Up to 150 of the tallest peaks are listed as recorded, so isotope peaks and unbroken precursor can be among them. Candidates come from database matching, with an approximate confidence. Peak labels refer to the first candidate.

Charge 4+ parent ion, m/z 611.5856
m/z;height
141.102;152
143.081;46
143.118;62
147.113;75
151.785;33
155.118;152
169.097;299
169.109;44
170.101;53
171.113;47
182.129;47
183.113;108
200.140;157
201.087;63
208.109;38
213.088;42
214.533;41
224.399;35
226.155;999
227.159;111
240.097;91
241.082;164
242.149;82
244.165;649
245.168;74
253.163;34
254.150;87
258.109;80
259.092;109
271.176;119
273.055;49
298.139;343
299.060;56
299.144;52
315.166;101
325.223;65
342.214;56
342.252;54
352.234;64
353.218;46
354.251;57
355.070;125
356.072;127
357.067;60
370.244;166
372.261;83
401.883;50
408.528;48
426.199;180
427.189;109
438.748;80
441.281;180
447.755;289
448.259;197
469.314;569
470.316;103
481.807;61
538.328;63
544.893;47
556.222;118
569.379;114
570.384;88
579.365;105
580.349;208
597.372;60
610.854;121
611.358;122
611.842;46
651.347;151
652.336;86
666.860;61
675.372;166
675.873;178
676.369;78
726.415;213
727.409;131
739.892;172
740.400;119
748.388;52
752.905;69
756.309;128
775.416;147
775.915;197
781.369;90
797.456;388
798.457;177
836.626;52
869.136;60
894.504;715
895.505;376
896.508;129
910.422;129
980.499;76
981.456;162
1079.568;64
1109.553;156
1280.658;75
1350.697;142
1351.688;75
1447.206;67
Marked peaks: 147.113 = y1 | 244.165 = y2 | 372.261 = y3 | 469.314 = y4 | 597.372 = y5 | 726.415 = y6 | 797.456 = y7 | 894.504 = y8 | 447.755 = y8²⁺ | 200.140 = b2 | 271.176 = b3 | 370.244 = b4 | 441.281 = b5 | 569.379 = b6 | 481.807 = b10²⁺ | 675.372 = b13²⁺ | 739.892 = b14²⁺ | 775.416 = b15²⁺ | 226.155 = y2-H2O | 354.251 = y3-H2O | 580.349 = y5-NH3 | 438.748 = y8-H2O²⁺ | 182.129 = b2-H2O | 183.113 = b2-NH3 | 253.163 = b3-H2O | 254.150 = b3-NH3 | 352.234 = b4-H2O | 353.218 = b4-NH3 | 666.860 = b13-NH3²⁺ | 342.252 = a4 | 141.102 = internal-PA-CO | 143.081 = internal-AA | 143.118 = internal-AV-CO | 169.097 = internal-PA | 171.113 = internal-AV | 201.087 = internal-AE | 240.097 = internal-EQ-H2O | 241.082 = internal-EE-H2O | 242.149 = internal-AAV | 258.109 = internal-EQ | 259.092 = internal-EE | 298.139 = internal-PAE | 426.199 = internal-PAEQ | 556.222 = internal-PAEEE | 651.347 = internal-PAEQPK | 170.101 = internal-PA iso1 | 227.159 = y2-H2O iso1 | 245.168 = y2 iso1 | 299.144 = internal-PAE iso1 | 448.259 = y8²⁺ iso1 | 470.316 = y4 iso1 | 570.384 = b6 iso1 | 675.873 = b13²⁺ iso1 | 676.369 = b13²⁺ iso2 | 740.400 = b14²⁺ iso1 | 775.915 = b15²⁺ iso1 | 798.457 = y7 iso1 | 895.505 = y8 iso1 | 896.508 = y8 iso2
Plausible peptides:
  KAAVAKPKPAEEEEAPAEQPKPK | 99%
Chemical formula: C108H179N29O35
Bonds covered: 16 of 22
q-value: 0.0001
Measured neutral mass: 2442.313 Da

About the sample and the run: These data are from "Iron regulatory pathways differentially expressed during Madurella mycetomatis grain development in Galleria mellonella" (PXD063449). Taxonomy: Madurella mycetomatis. Recorded for this sample: strain: MM55; material: mycelia; treatment: iron limitation; time: 7 days; medium: iron-deplete yeast nitrogen base with glucose and glutamine, pH 6.5; extract: SDS lysate, FASP tryptic digest. The proteins underwent trypsin digestion. The spectra come from Q Exactive, and fragmentation was by HCD.